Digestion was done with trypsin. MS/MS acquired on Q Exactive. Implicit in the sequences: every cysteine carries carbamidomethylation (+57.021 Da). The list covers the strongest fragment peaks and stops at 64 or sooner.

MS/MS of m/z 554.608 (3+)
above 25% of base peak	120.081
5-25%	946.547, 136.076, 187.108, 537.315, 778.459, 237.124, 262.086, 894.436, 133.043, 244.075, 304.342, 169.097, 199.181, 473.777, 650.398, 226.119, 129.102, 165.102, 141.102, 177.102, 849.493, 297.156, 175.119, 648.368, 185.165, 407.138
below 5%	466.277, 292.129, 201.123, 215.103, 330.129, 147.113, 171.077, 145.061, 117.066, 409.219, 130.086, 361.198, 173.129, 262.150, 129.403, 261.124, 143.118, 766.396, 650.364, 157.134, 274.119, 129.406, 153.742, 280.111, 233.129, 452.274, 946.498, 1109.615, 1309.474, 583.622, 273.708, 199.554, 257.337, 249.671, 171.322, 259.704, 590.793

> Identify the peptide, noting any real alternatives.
{"SGFCTYPAGAIAYRK": "99%"}

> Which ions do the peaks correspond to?
a2 (117.07), imm(F) (120.08), y1-H2O (129.10), y1-NH3 (130.09), imm(C(cam)) (133.04), imm(Y) (136.08), internal PA-CO (141.10), b2 (145.06), y1 (147.11), internal PA (169.10), internal PAG (226.12), internal YP-CO (233.13), internal CT-H2O (244.08), internal YP (261.12), internal CT (262.09), b3-H2O (274.12), b3 (292.13), internal PAGA (297.16), y3 (466.28), y9 2+ (473.78), y4 (537.32), y5 (650.40), y7 (778.46), y8 (849.49), y9 (946.55), y10 (1109.62)

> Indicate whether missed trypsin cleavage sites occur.
1 found, after R14.